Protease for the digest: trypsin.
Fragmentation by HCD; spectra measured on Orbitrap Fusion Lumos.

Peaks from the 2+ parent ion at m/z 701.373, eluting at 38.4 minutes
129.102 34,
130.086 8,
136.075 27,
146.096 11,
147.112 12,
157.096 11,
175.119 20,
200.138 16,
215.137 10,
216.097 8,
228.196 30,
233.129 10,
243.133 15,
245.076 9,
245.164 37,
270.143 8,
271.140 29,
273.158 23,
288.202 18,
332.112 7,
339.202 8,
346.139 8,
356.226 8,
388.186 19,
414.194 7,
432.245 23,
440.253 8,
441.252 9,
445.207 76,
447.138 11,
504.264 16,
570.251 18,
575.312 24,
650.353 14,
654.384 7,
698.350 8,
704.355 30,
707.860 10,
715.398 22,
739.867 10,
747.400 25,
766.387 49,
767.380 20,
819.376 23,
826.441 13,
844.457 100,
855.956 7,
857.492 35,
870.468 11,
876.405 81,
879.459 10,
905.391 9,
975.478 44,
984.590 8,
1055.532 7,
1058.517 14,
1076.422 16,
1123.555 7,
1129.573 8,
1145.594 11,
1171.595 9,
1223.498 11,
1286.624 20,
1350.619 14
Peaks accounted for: y1 +K (147.112), y5 (650.353), y6 +P (747.400), y7 +P (844.457), y10 +DGI (1129.573), b2 +(+26.02)-VF (273.158), b3 +D (388.186), b4 +G (445.207), y1-H2O (129.102), y1-NH3 (130.086), y7-H2O (826.441), a2 (245.164), internal-PPPYD (570.251), internal-PPPYDK (698.350), immonium Y (136.075)
Possible sequences:
- (+26.02)-VFDGIPPPYDKK [0.90]
PTMs: an acetaldehyde adduct on the N-terminus
Backbone bonds with an ion: 7 of 11
Measured neutral mass: 1400.731 Da
Order taken from the database: V1-F2, P8-K11